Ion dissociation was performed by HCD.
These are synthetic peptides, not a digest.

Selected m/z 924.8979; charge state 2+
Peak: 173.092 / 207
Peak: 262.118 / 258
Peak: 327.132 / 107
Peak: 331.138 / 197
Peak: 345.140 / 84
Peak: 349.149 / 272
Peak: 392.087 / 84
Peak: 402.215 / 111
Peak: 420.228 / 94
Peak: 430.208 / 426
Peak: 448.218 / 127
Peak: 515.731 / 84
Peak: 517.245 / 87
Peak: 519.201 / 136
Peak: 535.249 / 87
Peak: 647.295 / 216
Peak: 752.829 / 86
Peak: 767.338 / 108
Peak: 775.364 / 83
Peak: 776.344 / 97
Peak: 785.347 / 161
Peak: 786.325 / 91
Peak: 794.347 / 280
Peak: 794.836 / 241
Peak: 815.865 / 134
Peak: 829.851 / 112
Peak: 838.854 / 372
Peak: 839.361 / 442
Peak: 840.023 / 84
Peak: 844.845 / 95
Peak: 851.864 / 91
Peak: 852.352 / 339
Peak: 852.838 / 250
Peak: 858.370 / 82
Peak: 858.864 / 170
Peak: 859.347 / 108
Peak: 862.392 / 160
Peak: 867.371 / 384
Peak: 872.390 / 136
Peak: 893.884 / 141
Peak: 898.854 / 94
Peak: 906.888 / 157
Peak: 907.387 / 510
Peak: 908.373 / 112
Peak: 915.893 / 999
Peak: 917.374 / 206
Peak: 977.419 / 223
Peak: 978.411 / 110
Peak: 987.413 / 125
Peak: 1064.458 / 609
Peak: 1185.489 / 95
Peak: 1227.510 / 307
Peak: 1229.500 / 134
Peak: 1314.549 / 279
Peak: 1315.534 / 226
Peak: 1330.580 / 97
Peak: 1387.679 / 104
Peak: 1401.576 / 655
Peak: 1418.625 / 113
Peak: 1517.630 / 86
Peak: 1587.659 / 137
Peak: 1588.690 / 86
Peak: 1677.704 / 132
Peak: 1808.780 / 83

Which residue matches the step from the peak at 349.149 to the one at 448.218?
Peak-to-peak difference 99.069; matches valine (V), residue mass 99.068.

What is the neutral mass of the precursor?
1847.781 Da, the result of (m/z minus 1.00728) times 2.

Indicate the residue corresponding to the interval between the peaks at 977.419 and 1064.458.
The spacing comes out at 87.039. That corresponds to serine (S), residue mass 87.032.

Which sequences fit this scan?
* FNSVSSYSDSQKSSGDGP, probability 99%

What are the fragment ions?
precursor-H2O^2 = 915.893; y14 = 1401.576; y11 = 1064.458; b16^2 iso1 = 839.361; b4-H2O = 430.208; b17^2 = 867.371; b16^2 = 838.854; y12 = 1227.510; y16^2 = 794.347; y13 = 1314.549; b3 = 349.149; b2 = 262.118; y10 = 977.419; y7 = 647.295; y2 = 173.092; b3-H2O = 331.138; b17-NH3^2 = 858.864; b7 = 785.347; y9 = 862.392; y16 = 1587.659; y6 = 519.201; b8 = 872.390; b4 = 448.218; b9 = 987.413; b16-H2O^2 = 829.851; b7-H2O = 767.338; y4-H2O = 327.132; b12 = 1330.580; b11-NH3 = 1185.489; b5 = 535.249; b5-H2O = 517.245; b14^2 = 752.829; y4 = 345.140; y8 = 775.364; b17-H2O^2 = 858.370

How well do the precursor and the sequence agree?
The m/z calculates to 924.8978, so the error is +0.2 ppm.

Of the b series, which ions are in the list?
b2, b3, b4, b5, b7, b8, b9, b12, b14, b16 and b17.

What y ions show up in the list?
y2, y4, y6, y7, y8, y9, y10, y11, y12, y13, y14 and y16.